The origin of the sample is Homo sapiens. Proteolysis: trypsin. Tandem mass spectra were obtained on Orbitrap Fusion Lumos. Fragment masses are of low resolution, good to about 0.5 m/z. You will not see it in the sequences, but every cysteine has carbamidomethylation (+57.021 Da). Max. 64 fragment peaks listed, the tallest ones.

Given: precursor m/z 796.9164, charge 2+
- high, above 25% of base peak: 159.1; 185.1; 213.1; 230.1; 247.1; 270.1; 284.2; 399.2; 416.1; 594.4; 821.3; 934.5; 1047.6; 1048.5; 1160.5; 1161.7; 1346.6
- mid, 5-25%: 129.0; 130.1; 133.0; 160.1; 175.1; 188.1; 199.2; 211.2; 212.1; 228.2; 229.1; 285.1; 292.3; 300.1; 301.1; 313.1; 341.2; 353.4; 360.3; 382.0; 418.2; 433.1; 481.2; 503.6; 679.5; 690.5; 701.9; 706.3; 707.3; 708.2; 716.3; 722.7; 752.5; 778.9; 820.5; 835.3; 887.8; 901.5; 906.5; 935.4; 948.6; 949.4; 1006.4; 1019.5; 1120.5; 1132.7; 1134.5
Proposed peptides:
#1 IVGAPMHDLLLWNN, secure
Monoisotopic mass: 1591.8181 Da; Matched intensity: 56%; Cleavages seen: 10 of 13; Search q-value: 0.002; Source protein: C-1-tetrahydrofolate synthase, cytoplasmic (MTHFD1, P11586); Species: Homo sapiens; Termini: one end was not made by the enzyme
Peak assignments: y1 133.0; y2 247.1; y3 433.1; b2 213.1; b3 270.1; b4 341.2; b7 706.3; b8 821.3; b9 934.5; b10 1047.6; b11 1160.5; b12 1346.6; y2-H2O 229.1; y2-NH3 230.1; y3-NH3 416.1; a2 185.1; a4 313.1; a10 1019.5; imm(W) 159.1; b9 13C 935.4; b10 13C 1048.5; b11 13C 1161.7